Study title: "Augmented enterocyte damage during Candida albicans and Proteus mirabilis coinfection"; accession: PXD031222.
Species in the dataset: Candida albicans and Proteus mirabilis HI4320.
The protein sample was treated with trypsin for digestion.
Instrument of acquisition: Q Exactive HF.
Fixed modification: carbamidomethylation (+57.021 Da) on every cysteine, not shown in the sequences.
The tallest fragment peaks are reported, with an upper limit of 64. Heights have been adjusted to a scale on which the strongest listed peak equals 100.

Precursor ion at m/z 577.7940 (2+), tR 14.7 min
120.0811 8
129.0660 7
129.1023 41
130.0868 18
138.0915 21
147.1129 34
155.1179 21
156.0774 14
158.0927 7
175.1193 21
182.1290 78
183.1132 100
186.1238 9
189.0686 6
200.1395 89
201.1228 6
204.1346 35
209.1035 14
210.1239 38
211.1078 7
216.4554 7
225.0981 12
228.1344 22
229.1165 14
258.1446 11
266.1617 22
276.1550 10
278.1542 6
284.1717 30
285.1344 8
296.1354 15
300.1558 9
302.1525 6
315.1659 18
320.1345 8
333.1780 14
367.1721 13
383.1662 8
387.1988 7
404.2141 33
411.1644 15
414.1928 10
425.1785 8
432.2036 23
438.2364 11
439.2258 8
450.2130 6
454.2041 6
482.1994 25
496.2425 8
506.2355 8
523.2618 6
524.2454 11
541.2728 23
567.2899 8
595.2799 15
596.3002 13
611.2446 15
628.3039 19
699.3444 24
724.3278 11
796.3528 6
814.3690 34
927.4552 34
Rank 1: QVIDASHAEGK
Confidence in the match: 0.99
Not ruled out: n/a
Modified residues: none | Molecular formula: C48H79N15O18 | Calculated mass: 1153.5728 Da | Precursor error: +0.6 ppm | Matched intensity: 54% | Backbone bonds with an ion: 9 of 10 | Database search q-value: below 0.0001 | From protein: Phosphoenolpyruvate-protein phosphotransferase (ptsI, B4EZR7) | Organism: Proteus mirabilis | Precursor neutral mass: 1153.573 Da
Peak annotations:
120.0811 8 n/a
129.0660 7 n/a
129.1023 41 y1-H2O
130.0868 18 y1-NH3
138.0915 21 n/a
147.1129 34 y1
155.1179 21 n/a
156.0774 14 n/a
158.0927 7 n/a
175.1193 21 n/a
182.1290 78 n/a
183.1132 100 n/a
186.1238 9 y2-H2O
189.0686 6 n/a
200.1395 89 a2
201.1228 6 internal ID-CO
204.1346 35 y2
209.1035 14 internal HA
210.1239 38 b2-H2O
211.1078 7 b2-NH3
216.4554 7 n/a
225.0981 12 internal SH
228.1344 22 b2
229.1165 14 internal ID
258.1446 11 n/a
266.1617 22 n/a
276.1550 10 n/a
278.1542 6 n/a
284.1717 30 n/a
285.1344 8 n/a
296.1354 15 internal ASH
300.1558 9 internal IDA
302.1525 6 n/a
315.1659 18 y3-H2O
320.1345 8 n/a
333.1780 14 y3
367.1721 13 internal ASHA
383.1662 8 n/a
387.1988 7 n/a
404.2141 33 y4
411.1644 15 internal DASH
414.1928 10 n/a
425.1785 8 internal SHAE
432.2036 23 n/a
438.2364 11 b4-H2O
439.2258 8 n/a
450.2130 6 n/a
454.2041 6 n/a
482.1994 25 n/a
496.2425 8 n/a
506.2355 8 n/a
523.2618 6 y5-H2O
524.2454 11 y5-NH3
541.2728 23 y5
567.2899 8 n/a
595.2799 15 n/a
596.3002 13 b6-H2O
611.2446 15 n/a
628.3039 19 y6
699.3444 24 y7
724.3278 11 n/a
796.3528 6 y8-H2O
814.3690 34 y8
927.4552 34 y9